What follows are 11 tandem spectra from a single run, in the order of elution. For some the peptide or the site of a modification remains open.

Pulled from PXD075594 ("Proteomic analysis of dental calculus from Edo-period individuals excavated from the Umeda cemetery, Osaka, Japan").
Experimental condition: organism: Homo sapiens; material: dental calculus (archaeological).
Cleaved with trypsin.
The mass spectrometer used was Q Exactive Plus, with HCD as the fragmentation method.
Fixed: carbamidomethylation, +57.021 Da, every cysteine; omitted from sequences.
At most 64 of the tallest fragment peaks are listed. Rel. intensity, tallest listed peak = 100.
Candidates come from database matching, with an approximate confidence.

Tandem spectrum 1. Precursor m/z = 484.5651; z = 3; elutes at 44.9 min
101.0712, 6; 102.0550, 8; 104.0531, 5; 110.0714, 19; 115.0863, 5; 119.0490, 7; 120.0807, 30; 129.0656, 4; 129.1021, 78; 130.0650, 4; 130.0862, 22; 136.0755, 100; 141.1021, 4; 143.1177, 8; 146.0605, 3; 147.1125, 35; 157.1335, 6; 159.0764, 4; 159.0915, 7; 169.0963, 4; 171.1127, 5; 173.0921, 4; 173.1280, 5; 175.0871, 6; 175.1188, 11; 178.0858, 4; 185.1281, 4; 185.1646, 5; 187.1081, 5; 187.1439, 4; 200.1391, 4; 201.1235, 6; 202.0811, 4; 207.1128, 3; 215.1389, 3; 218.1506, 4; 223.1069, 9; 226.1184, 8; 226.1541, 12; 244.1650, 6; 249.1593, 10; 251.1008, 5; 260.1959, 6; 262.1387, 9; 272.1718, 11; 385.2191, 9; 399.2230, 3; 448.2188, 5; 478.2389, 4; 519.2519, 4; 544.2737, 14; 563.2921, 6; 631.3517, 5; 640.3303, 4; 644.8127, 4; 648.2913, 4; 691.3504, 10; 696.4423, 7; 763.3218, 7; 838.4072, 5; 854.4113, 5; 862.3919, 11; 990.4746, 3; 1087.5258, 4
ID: YSNPKVDEAWN(deam)K
Probability: 0.99
Chemical formula: C65H94N16O22
Cleavages seen: 11 of 11
Peak identities: 102.0550 -> imm. E; 129.1021 -> y1-H2O; 130.0862 -> y1-NH3; 136.0755 -> imm. Y; 147.1125 -> y1; 159.0915 -> imm. W; 223.1069 -> a2; 251.1008 -> b2; 262.1387 -> y2; 448.2188 -> y3; 519.2519 -> y4; 544.2737 -> y9^2+; 640.3303 -> int PKVDEA; 644.8127 -> y11^2+; 648.2913 -> y5; 763.3218 -> y6; 862.3919 -> y7; 990.4746 -> y8; 1087.5258 -> y9

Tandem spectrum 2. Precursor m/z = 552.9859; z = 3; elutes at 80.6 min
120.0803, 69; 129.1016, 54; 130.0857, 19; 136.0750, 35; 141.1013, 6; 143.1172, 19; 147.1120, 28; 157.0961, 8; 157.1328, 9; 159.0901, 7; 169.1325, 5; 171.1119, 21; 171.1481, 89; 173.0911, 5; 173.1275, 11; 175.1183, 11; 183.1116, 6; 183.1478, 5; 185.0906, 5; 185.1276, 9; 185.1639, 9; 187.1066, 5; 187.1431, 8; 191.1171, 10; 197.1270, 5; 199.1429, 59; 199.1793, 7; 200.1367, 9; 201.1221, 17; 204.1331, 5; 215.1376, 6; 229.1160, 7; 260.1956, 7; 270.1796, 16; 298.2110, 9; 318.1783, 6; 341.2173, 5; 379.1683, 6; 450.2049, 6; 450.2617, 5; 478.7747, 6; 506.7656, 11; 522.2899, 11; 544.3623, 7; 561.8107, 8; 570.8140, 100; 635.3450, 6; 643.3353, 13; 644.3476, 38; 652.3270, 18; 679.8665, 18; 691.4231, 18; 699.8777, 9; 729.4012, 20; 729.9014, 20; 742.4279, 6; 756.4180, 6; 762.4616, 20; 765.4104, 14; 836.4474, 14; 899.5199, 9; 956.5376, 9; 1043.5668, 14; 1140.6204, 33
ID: VVVAFPSGHAFAIRGK picked at isotope +1
Probability: 0.99
Chemical formula: C78H122N22O18
Cleavages seen: 11 of 15
Peak identities: 120.0803 -> imm. F; 129.1016 -> y1-H2O; 130.0857 -> y1-NH3; 143.1172 -> int VA-CO; 147.1120 -> y1; 157.0961 -> int PS-CO; 157.1328 -> int AI-CO; 171.1119 -> int VA; 171.1481 -> a2; 185.0906 -> int PS; 185.1276 -> int AI; 187.1066 -> y2-NH3; 199.1429 -> b2; 204.1331 -> y2; 270.1796 -> int VVA; 298.2110 -> b3; 318.1783 -> int VAF; 379.1683 -> int PSGH; 450.2049 -> int PSGHA; 450.2617 -> y8^2+; 478.7747 -> y9^2+; 522.2899 -> y10^2+; 561.8107 -> y11-H2O^2+; 570.8140 -> y11^2+; 635.3450 -> y12-H2O^2+; 644.3476 -> y12^2+; 679.8665 -> y13^2+; 691.4231 -> y6; 729.4012 -> y14^2+; 729.9014 -> y14^2+ 13C; 762.4616 -> y7; 899.5199 -> y8; 956.5376 -> y9; 1043.5668 -> y10; 1140.6204 -> y11

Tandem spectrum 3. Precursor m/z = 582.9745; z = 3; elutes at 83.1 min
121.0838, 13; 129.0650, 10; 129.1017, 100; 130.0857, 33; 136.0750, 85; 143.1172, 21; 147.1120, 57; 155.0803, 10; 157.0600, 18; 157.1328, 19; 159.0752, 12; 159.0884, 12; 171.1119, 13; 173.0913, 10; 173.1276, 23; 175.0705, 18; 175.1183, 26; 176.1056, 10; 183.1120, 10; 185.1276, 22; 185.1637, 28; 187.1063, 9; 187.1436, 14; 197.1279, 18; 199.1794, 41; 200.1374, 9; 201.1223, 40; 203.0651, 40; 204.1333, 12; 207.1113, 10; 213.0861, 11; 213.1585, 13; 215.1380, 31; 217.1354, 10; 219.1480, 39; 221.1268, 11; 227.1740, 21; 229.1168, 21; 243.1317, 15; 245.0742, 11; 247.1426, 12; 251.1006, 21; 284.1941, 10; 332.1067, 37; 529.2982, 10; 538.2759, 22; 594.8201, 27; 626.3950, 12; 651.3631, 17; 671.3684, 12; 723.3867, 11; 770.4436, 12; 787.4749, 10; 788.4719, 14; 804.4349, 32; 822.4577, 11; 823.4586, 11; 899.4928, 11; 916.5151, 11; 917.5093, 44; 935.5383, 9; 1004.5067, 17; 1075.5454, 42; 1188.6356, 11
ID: SDEIIIAAEPRAEFGK picked at isotope +1
Probability: 0.99
Chemical formula: C77H124N20O26
Cleavages seen: 10 of 15
Peak identities: 129.1017 -> y1-H2O; 130.0857 -> y1-NH3; 147.1120 -> y1; 175.0705 -> a2; 176.1056 -> y3^2+; 187.1063 -> y2-NH3; 203.0651 -> b2; 204.1333 -> y2; 332.1067 -> b3; 538.2759 -> y10^2+; 594.8201 -> y11^2+; 651.3631 -> y12^2+; 671.3684 -> b6; 804.4349 -> y7; 1004.5067 -> y9; 1075.5454 -> y10; 1188.6356 -> y11

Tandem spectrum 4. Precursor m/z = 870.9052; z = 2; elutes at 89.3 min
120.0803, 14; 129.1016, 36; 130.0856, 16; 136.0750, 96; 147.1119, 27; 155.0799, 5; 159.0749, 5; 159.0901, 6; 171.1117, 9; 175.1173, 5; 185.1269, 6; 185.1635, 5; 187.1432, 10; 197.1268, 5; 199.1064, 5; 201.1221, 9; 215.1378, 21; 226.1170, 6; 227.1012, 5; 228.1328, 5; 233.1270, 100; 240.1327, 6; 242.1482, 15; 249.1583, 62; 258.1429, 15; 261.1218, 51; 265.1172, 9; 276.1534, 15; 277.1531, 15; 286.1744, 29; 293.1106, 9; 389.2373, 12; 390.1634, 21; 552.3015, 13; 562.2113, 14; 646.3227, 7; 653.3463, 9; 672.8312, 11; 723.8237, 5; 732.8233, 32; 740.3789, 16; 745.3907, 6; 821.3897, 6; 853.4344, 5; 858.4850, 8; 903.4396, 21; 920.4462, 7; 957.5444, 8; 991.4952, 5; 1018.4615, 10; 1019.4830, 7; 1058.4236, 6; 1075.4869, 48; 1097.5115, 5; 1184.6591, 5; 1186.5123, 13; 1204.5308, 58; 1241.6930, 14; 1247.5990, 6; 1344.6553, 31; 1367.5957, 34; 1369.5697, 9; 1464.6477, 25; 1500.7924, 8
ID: LYPYEGN(deam)YSTYLEK
Probability: 0.99
Chemical formula: C82H113N15O27
Cleavages seen: 12 of 13
Peak identities: 129.1016 -> y1-H2O; 130.0856 -> y1-NH3; 136.0750 -> imm. Y; 147.1119 -> y1; 233.1270 -> int YP-CO; 249.1583 -> a2; 258.1429 -> y2-H2O; 261.1218 -> int YP; 265.1172 -> int TY; 276.1534 -> y2; 277.1531 -> b2; 293.1106 -> int YE; 389.2373 -> y3; 390.1634 -> int PYE; 552.3015 -> y4; 562.2113 -> int PYEGN(deam); 653.3463 -> y5; 723.8237 -> y12-H2O^2+; 732.8233 -> y12^2+; 740.3789 -> y6; 903.4396 -> y7; 1018.4615 -> y8; 1075.4869 -> y9; 1186.5123 -> y10-H2O; 1204.5308 -> y10; 1367.5957 -> y11; 1464.6477 -> y12

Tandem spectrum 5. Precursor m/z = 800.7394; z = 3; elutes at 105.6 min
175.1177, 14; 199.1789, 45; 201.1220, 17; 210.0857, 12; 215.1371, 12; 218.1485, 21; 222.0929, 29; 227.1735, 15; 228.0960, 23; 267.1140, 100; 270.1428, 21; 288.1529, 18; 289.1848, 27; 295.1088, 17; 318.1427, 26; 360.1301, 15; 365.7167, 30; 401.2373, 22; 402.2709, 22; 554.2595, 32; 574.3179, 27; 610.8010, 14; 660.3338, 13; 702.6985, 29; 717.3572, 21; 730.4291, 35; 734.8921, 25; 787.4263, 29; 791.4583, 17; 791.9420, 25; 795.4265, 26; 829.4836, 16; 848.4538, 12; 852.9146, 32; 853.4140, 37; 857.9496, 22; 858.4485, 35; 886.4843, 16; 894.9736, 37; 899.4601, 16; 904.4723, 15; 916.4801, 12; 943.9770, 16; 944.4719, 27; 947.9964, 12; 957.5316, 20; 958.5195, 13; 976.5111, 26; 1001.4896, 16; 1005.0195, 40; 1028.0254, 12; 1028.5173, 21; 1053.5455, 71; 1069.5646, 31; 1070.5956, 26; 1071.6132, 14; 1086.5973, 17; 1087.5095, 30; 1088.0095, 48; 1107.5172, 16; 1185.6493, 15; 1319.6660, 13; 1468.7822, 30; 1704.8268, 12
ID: ASSVCAQLNPWDIQGNIERLK picked at isotope +1
Probability: 0.90
Chemical formula: C103H167N31O33S
Cleavages seen: 7 of 20
Peak identities: 228.0960 -> b3-H2O; 734.8921 -> y12^2+; 829.4836 -> y7; 848.4538 -> y14^2+; 947.9964 -> y16^2+; 957.5316 -> y8; 1028.0254 -> y17^2+; 1185.6493 -> y10; 1468.7822 -> y12

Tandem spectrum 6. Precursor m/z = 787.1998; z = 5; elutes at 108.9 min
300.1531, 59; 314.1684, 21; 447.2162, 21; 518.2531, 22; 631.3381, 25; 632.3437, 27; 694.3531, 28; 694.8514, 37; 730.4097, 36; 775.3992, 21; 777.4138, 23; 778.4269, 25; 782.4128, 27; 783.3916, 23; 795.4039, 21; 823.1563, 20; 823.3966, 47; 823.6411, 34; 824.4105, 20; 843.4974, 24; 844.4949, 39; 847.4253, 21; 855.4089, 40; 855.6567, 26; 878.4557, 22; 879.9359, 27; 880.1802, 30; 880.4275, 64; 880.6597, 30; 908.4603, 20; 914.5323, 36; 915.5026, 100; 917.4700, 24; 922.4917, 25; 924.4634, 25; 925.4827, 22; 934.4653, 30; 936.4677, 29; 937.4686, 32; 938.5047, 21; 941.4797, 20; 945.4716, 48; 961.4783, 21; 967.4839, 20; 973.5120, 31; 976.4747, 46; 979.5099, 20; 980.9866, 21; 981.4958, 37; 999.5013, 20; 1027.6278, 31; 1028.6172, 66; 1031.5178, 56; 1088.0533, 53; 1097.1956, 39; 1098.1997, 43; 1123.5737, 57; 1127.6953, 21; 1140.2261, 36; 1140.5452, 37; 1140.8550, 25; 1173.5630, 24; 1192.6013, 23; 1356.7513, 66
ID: VAEIVGAPEHGTCPQHALTAPVMFTQRDPWVNMLR picked at isotope +3
Probability: 0.90
Chemical formula: C173H270N50O49S3
Cleavages seen: 10 of 34
Peak identities: 300.1531 -> b3; 314.1684 -> int AEI; 632.3437 -> y5; 847.4253 -> y13^2+; 915.5026 -> y7; 934.4653 -> b18^2+; 936.4677 -> y15-H2O^2+; 945.4716 -> y15^2+; 976.4747 -> b19-NH3^2+; 980.9866 -> y16^2+; 981.4958 -> y16^2+ 13C; 1031.5178 -> y17^2+; 1088.0533 -> y18^2+; 1097.1956 -> y28^3+; 1123.5737 -> y19^2+

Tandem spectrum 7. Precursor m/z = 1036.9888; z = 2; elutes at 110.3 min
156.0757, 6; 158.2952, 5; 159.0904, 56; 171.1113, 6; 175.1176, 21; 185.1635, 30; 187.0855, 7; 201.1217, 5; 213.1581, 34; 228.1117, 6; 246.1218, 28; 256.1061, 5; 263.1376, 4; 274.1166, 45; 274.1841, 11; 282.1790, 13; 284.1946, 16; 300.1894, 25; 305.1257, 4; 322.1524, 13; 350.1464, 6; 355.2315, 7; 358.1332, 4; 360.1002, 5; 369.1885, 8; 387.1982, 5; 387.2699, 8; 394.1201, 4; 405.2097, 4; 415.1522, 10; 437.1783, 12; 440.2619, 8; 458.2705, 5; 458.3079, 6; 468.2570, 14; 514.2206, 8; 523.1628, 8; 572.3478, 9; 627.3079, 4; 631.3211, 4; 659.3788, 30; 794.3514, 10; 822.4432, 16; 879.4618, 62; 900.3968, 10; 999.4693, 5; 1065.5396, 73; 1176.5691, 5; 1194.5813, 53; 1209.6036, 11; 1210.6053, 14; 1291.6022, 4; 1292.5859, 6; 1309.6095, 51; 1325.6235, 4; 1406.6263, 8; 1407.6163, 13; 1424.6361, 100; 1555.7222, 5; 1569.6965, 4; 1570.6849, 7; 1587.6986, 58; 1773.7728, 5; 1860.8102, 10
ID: VLSWYDN(deam)EWGYSNALVR
Probability: 0.99
Chemical formula: C96H133N23O29
Cleavages seen: 15 of 16
Peak identities: 159.0904 -> imm. W; 175.1176 -> y1; 185.1635 -> a2; 201.1217 -> int LS; 213.1581 -> b2; 246.1218 -> int SW-CO; 256.1061 -> int SW-H2O; 274.1166 -> int SW; 274.1841 -> y2; 282.1790 -> b3-H2O; 284.1946 -> int ALV; 300.1894 -> b3; 322.1524 -> int WY-CO; 350.1464 -> int WY; 360.1002 -> int DN(deam)E; 369.1885 -> int LSW-H2O; 387.1982 -> int LSW; 387.2699 -> y3; 394.1201 -> int YDN(deam); 437.1783 -> int SWY; 458.3079 -> y4; 468.2570 -> b4-H2O; 523.1628 -> int YDN(deam)E; 572.3478 -> y5; 631.3211 -> b5-H2O; 659.3788 -> y6; 794.3514 -> y13^2+; 822.4432 -> y7; 879.4618 -> y8; 1065.5396 -> y9; 1176.5691 -> y10-H2O; 1194.5813 -> y10; 1291.6022 -> y11-H2O; 1292.5859 -> y11-NH3; 1309.6095 -> y11; 1406.6263 -> y12-H2O; 1407.6163 -> y12-NH3; 1424.6361 -> y12; 1569.6965 -> y13-H2O; 1587.6986 -> y13; 1773.7728 -> y14; 1860.8102 -> y15

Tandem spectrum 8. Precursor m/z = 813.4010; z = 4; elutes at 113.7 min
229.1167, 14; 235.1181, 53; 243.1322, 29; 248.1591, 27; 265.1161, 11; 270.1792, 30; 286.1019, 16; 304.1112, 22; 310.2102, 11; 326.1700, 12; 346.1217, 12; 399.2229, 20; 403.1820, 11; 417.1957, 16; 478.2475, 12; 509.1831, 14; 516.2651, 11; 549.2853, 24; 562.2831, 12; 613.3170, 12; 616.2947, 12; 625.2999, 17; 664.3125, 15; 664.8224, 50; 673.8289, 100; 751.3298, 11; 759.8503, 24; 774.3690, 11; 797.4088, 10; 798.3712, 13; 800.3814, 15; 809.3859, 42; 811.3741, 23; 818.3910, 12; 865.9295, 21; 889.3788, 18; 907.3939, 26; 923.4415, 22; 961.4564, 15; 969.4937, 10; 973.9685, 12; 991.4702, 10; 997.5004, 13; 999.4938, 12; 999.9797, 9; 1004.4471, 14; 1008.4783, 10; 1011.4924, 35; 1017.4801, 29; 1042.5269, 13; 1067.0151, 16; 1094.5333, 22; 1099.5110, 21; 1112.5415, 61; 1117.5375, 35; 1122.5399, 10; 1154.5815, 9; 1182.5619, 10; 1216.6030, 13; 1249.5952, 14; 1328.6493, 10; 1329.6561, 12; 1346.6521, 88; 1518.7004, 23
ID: GVLEYTEDPIVSTDIVGN(deam)PHTSIFDATETK picked at isotope +1
Probability: 0.90
Chemical formula: C143H221N33O53
Cleavages seen: 21 of 29
Peak identities: 229.1167 -> int DI; 235.1181 -> int PH; 243.1322 -> int LE; 248.1591 -> y2; 265.1161 -> int YT; 270.1792 -> b3; 286.1019 -> int STD-H2O; 304.1112 -> int STD; 310.2102 -> int PIV; 326.1700 -> int DPI; 346.1217 -> int TED; 399.2229 -> b4; 403.1820 -> int VSTD; 417.1957 -> int STDI; 478.2475 -> y4; 509.1831 -> int YTED; 549.2853 -> y5; 562.2831 -> b5; 613.3170 -> int PIVSTD; 616.2947 -> y11-H2O^2+; 625.2999 -> y11^2+; 664.3125 -> y6; 664.8224 -> y12-H2O^2+; 673.8289 -> y12^2+; 759.8503 -> y14^2+; 774.3690 -> b7-H2O; 800.3814 -> y15-H2O^2+; 809.3859 -> y15^2+; 811.3741 -> y7; 865.9295 -> y16^2+; 907.3939 -> b8; 923.4415 -> y17^2+; 973.9685 -> y18^2+; 1004.4471 -> b9; 1008.4783 -> y19-H2O^2+; 1011.4924 -> y9; 1017.4801 -> y19^2+; 1067.0151 -> y20^2+; 1094.5333 -> y10-H2O; 1112.5415 -> y10; 1117.5375 -> b10; 1216.6030 -> b11; 1249.5952 -> y11; 1328.6493 -> y12-H2O; 1329.6561 -> y12-H2O 13C; 1346.6521 -> y12; 1518.7004 -> y14

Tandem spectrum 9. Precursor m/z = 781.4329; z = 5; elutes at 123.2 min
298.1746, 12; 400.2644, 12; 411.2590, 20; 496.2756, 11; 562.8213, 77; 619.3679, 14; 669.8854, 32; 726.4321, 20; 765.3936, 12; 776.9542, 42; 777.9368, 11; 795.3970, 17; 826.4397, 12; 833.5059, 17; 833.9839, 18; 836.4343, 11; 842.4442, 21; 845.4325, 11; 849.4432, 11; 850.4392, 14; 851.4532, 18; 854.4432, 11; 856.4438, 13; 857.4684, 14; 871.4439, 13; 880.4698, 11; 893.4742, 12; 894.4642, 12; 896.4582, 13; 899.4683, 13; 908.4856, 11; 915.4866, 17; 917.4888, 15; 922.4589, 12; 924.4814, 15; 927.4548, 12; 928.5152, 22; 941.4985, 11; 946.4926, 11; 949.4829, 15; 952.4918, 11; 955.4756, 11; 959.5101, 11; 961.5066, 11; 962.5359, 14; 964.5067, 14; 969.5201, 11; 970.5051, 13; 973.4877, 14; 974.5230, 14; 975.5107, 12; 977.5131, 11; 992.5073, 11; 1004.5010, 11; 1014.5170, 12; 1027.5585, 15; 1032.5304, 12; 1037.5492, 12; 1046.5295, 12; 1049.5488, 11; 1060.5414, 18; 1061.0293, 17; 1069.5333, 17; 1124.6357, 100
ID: Q(deam)LTLGYGLALDQISARYTDGVLTLTIPVAEEAKPRK picked at isotope +1
Probability: 0.60
Not ruled out: QLTLGYGLALDQ(deam)ISARYTDGVLTLTIPVAEEAKPRK picked at isotope +1 (confidence 0.15); QLTLGYGLALDQISARYTDGVLTLTIPVAEEAKPRK picked at isotope +2 (confidence 0.15)
The extra dalton could be deamidation or an isotope peak.
Peak identities, taking the likeliest candidate: 400.2644 -> y3; 411.2590 -> int TIPV; 496.2756 -> b5-H2O; 562.8213 -> y10^2+; 619.3679 -> y11^2+; 669.8854 -> y12^2+; 726.4321 -> y13^2+; 776.9542 -> y14^2+; 833.5059 -> y15^2+; 842.4442 -> b16-H2O^2+; 851.4532 -> b16^2+; 857.4684 -> y7; 924.4814 -> b17-NH3^2+; 928.5152 -> y8; 1060.5414 -> b20-H2O^2+; 1061.0293 -> b20-NH3^2+; 1069.5333 -> b20^2+; 1124.6357 -> y10

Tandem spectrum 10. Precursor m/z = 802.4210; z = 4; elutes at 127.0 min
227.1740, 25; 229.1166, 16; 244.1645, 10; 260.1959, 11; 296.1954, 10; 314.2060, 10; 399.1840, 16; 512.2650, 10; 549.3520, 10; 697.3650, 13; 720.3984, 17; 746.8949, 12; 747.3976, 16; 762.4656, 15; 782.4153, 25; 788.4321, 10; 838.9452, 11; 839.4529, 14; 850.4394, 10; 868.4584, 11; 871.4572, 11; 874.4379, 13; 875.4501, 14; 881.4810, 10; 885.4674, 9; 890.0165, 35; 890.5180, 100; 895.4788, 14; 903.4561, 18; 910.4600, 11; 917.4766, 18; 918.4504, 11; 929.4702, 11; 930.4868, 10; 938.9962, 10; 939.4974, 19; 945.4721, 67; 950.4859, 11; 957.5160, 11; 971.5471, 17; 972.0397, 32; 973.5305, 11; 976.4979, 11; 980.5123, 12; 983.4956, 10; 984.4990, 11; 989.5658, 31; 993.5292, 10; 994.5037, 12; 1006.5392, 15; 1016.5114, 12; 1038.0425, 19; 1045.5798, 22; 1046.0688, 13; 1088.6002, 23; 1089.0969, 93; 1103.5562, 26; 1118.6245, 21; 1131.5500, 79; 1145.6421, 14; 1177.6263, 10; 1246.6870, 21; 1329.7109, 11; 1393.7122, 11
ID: DLGADRVFAWPTAEIAVM(ox)GAEGAVNVVFRK picked at isotope +1
Probability: 0.90
Chemical formula: C144H225N39O42S
Cleavages seen: 14 of 29
Peak identities: 229.1166 -> b2; 399.1840 -> int PTAE; 512.2650 -> int PTAEI; 549.3520 -> y4; 697.3650 -> y13^2+; 746.8949 -> y14^2+; 747.3976 -> y14^2+ 13C; 762.4656 -> y6; 782.4153 -> y15^2+; 838.9452 -> y16^2+; 839.4529 -> y16^2+ 13C; 874.4379 -> b8; 917.4766 -> a9; 930.4868 -> y18-NH3^2+; 938.9962 -> y18^2+; 939.4974 -> y18^2+ 13C; 945.4721 -> b9; 950.4859 -> y26^3+; 980.5123 -> y19-H2O^2+; 1038.0425 -> y20^2+; 1103.5562 -> a10; 1118.6245 -> y10; 1131.5500 -> b10; 1246.6870 -> y12; 1329.7109 -> y13-CH4SO; 1393.7122 -> y13

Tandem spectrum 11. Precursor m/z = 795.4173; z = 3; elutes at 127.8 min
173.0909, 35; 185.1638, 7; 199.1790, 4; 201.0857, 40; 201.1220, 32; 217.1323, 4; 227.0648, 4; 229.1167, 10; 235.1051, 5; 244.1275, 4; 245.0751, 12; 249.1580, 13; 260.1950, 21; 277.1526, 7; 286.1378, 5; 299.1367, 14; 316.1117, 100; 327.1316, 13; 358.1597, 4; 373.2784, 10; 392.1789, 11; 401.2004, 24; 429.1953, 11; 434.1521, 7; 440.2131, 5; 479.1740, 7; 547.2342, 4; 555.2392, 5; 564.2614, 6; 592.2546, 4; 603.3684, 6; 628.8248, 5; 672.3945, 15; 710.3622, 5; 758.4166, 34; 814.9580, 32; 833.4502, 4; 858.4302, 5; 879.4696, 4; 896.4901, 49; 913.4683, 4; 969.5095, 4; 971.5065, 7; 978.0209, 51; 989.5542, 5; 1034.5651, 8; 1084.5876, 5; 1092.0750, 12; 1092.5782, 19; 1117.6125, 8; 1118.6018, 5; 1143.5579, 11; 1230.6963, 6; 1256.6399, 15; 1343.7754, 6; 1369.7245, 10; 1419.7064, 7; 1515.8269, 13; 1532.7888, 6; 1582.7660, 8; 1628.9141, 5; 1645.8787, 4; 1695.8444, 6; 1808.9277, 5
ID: AEDIYYIGDLIQRTETELLK picked at isotope +1
Probability: 0.99
Chemical formula: C107H171N25O36
Cleavages seen: 14 of 19
Peak identities: 173.0909 -> a2; 201.0857 -> b2; 201.1220 -> int DI-CO; 227.0648 -> int ED-H2O; 229.1167 -> int DI; 245.0751 -> int ED; 249.1580 -> int IY-CO; 260.1950 -> y2; 277.1526 -> int IY; 286.1378 -> int IGD; 299.1367 -> int YY-CO; 316.1117 -> b3; 327.1316 -> int YY; 358.1597 -> int EDI; 373.2784 -> y3; 392.1789 -> int DIY; 401.2004 -> a4; 429.1953 -> b4; 440.2131 -> int IYY; 555.2392 -> int DIYY; 564.2614 -> a5; 592.2546 -> b5; 603.3684 -> y5; 672.3945 -> y11^2+; 758.4166 -> y13^2+; 814.9580 -> y14^2+; 833.4502 -> y7; 896.4901 -> y15^2+; 969.5095 -> y16-NH3^2+; 978.0209 -> y16^2+; 989.5542 -> y8; 1034.5651 -> y17^2+; 1092.0750 -> y18^2+; 1092.5782 -> y18^2+ 13C; 1117.6125 -> y9; 1230.6963 -> y10; 1343.7754 -> y11; 1515.8269 -> y13; 1628.9141 -> y14